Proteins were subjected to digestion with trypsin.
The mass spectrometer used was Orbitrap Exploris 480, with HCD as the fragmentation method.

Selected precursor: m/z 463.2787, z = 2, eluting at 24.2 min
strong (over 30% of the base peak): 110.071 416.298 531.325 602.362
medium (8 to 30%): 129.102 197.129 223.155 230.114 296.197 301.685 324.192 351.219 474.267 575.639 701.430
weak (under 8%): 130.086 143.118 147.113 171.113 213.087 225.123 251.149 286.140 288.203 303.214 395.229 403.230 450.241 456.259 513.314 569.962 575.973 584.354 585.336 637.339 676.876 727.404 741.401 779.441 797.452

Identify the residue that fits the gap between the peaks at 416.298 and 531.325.
The match is aspartate (D): gap 115.027, residue mass 115.027.

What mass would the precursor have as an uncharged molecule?
924.543 Da, the result of (m/z minus 1.00728) times 2.

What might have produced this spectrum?
(-17.03)-QLVADLRK (secure, 99%)

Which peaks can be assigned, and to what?
602.362 y5, 416.298 y3, 531.325 y4, 324.192 b3, 351.219 y6++, 301.685 y5++, 701.430 y6, 197.129 a2, 296.197 a3, 129.102 y1-H2O, 303.214 y2, 147.113 y1, 584.354 y5-H2O, 171.113 VA internal, 225.123 b2, 130.086 y1-NH3, 286.140 VAD internal, 779.441 b7, 143.118 VA-CO internal, 456.259 ADLR internal, 585.336 y5-NH3, 513.314 y4-H2O, 395.229 b4

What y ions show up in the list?
y1, y2, y3, y4, y5 and y6.